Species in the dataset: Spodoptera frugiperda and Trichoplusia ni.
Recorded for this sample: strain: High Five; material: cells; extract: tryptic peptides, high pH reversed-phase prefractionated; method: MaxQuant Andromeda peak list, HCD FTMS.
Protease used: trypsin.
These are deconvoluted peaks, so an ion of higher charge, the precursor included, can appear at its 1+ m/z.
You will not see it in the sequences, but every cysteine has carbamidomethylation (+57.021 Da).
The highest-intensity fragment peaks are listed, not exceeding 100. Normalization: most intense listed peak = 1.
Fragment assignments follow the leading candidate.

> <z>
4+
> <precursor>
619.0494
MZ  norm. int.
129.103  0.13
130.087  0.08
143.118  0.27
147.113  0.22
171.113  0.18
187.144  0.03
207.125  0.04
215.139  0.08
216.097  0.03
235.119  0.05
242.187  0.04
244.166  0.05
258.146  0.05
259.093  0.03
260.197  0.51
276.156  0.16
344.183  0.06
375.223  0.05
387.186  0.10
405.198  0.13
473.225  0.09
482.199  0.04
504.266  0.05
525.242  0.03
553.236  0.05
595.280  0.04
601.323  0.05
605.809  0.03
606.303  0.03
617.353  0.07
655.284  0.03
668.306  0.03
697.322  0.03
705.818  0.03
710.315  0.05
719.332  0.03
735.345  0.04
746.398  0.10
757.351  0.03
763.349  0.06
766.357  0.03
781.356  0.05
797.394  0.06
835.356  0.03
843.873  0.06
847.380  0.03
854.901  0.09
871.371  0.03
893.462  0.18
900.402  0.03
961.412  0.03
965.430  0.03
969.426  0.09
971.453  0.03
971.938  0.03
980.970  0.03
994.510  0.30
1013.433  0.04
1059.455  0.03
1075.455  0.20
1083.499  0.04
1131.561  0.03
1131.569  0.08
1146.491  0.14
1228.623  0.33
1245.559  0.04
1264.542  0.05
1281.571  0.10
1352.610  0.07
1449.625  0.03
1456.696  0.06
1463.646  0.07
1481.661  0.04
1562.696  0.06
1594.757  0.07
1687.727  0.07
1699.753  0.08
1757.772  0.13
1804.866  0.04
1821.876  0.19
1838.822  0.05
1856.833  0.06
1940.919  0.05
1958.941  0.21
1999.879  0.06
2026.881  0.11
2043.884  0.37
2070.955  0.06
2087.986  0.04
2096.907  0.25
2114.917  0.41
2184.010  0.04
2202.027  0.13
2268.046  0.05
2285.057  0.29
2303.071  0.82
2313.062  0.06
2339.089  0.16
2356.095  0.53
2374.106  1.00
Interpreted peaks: {"129.103": "y1-H2O", "130.087": "y1-NH3", "143.118": "a2", "147.113": "y1", "171.113": "b2", "207.125": "int. PH-CO", "216.097": "int. TN", "235.119": "int. PH", "242.187": "y2-H2O", "244.166": "a3", "260.197": "y2", "375.223": "y3", "482.199": "int. TNEH", "504.266": "y4", "605.809": "y10-H2O²⁺", "606.303": "y10-NH3²⁺", "617.353": "y5", "746.398": "y6", "797.394": "y13²⁺", "854.901": "y14²⁺", "893.462": "y7", "971.453": "y16-NH3²⁺", "994.510": "y8", "1131.569": "y9", "1228.623": "y10", "1245.559": "b11", "1456.696": "y12", "1804.866": "y15-NH3", "1821.876": "y15", "1838.822": "b16-H2O", "1856.833": "b16", "1940.919": "y16-H2O", "1958.941": "y16", "2070.955": "y17-NH3", "2087.986": "y17", "2184.010": "y18-H2O", "2202.027": "y18", "2285.057": "y19-H2O", "2303.071": "y19", "2356.095": "y20-H2O", "2374.106": "y20"}
Assignment: VATNEHLDHNNPHTFEIEDLK (0.99)
Modifications: none
Formula: C107H161N31O37
Theoretical neutral mass: 2472.1670 Da
Intensity explained: 60%
Cleavages seen: 19 of 20
Order taken from the database: none